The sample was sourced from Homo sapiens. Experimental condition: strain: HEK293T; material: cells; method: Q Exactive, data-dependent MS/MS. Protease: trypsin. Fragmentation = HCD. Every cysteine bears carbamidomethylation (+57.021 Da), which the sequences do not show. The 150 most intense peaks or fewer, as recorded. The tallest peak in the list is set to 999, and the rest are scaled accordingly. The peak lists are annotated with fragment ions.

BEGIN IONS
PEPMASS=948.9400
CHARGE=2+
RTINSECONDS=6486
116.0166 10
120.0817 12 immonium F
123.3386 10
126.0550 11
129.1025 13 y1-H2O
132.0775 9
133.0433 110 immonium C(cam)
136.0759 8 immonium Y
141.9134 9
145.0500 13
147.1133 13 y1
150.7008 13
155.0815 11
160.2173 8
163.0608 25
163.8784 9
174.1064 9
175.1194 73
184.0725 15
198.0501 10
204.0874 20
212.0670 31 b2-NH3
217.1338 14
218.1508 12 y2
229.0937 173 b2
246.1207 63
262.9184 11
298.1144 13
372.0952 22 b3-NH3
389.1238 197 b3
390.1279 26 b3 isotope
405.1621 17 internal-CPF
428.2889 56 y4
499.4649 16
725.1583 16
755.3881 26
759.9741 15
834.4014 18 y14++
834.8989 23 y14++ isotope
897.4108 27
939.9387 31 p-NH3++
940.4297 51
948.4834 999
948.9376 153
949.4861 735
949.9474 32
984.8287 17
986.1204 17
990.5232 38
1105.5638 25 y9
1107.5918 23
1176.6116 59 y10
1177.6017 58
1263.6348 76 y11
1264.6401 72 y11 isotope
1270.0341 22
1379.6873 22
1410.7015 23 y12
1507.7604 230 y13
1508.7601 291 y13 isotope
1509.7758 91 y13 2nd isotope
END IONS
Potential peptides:
* NNCPFSADENYRPLAK selected as M+1, very likely
Modifications: only the fixed ones; Formula: C81H122N24O27S; Calculated monoisotopic mass: 1894.8632 Da; Intensity explained: 38%; Bonds covered: 9 of 15; From protein: Pericentriolar material 1 protein (PCM1, Q15154); Position in protein: 955-970; Neutral mass: 1895.865 Da (M+1 peak)